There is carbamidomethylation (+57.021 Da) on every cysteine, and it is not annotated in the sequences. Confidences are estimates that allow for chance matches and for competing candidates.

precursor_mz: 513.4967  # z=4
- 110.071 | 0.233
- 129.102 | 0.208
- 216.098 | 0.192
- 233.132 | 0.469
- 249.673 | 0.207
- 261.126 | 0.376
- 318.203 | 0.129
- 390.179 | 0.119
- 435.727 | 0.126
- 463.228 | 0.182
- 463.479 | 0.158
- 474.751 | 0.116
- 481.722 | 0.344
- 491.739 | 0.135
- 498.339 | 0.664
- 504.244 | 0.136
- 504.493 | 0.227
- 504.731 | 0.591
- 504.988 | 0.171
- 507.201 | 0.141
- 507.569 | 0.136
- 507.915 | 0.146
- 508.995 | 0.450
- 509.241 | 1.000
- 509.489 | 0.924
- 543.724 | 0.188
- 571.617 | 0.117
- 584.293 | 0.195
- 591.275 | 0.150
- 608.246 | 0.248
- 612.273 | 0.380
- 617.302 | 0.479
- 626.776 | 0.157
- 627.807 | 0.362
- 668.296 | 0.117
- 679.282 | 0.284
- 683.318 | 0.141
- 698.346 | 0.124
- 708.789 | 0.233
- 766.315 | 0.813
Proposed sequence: SNHRNSTSSDQSDHPLLR (confidence 90%)
Modifications: none
Elemental formula: C81H131N31O32
Precursor mass error: +0.0 ppm
Explained intensity: 52%
Order taken from the database: R4-T7, S9-D13, P15-R18
Fragment matches: 498.339 is y4, 249.673 is y4 2+, 318.203 is y5 2+, 584.293 is y10 2+, 627.807 is y11 2+, 571.617 is y15 3+, 617.302 is y16 3+, 463.228 is y16 4+, 491.739 is y17 4+, 708.789 is b13 2+, 474.751 is y8-NH3 2+, 591.275 is b5-H2O, 390.179 is b7-H2O 2+, 508.995 is parent-H2O 4+, 509.241 is parent-NH3 4+, 216.098 is internal-QS, 110.071 is immonium H, 463.479 is y16 4+ 13C, 509.489 is parent-NH3 4+ 13C

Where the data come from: The sample: run type: standard. Ion dissociation was performed by HCD. Sample: chemically synthesised peptides.